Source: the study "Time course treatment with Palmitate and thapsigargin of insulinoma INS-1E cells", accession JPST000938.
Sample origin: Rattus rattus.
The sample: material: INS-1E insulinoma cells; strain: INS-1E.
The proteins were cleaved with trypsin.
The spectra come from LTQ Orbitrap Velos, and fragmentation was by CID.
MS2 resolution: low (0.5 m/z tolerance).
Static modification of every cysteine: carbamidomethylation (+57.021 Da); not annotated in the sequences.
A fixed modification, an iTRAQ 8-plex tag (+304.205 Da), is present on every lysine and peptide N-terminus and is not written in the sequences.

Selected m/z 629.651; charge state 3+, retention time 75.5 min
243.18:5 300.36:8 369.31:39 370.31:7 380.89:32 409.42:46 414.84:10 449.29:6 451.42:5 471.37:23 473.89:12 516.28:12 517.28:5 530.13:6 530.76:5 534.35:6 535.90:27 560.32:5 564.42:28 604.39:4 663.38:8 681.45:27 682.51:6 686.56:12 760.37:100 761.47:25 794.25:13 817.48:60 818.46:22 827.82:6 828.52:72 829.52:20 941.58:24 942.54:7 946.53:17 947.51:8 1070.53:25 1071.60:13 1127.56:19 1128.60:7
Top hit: NDFFLEGPFM(ox)PPR
Estimated confidence: 99%
Alternative assignments: none in contention
Modifications: oxidation on M10; Chemical formula: C81[13C]7H127N20[15N]O23S; Intensity explained: 90%; Cleavages seen: 8 of 12; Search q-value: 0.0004; Precursor neutral mass: 1885.931 Da
Assigned peaks:
mz,ion
369.31,y3 +PPR
516.28,y4 +M(ox)
760.37,y6 +PF
380.89,y6++
817.48,y7 +G
409.42,y7++
946.53,y8 +E
473.89,y8++
534.35,b2 +ND
681.45,b3 +F
828.52,b4 +F
414.84,b4++
941.58,b5 +L
471.37,b5++
1070.53,b6 +E
535.90,b6++
1127.56,b7 +G
564.42,b7++
686.56,b9++ +PF
370.31,y3 isotope
682.51,b3 isotope
761.47,y6 isotope
818.46,y7 isotope
829.52,b4 isotope
942.54,b5 isotope
947.51,y8 isotope
1071.60,b6 isotope
1128.60,b7 isotope